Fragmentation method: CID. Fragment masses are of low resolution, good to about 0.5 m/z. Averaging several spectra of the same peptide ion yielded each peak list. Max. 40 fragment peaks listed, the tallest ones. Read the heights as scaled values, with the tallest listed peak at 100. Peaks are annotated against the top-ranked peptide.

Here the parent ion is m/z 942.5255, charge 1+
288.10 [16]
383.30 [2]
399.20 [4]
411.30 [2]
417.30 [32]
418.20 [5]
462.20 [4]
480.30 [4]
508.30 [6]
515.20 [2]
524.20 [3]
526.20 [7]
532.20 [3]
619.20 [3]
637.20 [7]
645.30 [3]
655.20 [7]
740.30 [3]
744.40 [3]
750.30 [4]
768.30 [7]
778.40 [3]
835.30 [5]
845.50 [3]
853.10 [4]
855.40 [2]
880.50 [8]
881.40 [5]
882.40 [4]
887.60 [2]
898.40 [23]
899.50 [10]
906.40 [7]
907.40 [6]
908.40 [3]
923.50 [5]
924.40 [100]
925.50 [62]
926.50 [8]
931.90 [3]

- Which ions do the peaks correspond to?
  288.10 y2 +IR | 417.30 y3 +E | 637.20 b6-H2O | 750.30 b7-H2O | 924.40 prec-H2O | 418.20 y3 M+1

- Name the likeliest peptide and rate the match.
  PTVIDEIR - 99%

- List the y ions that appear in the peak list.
  y2 and y3.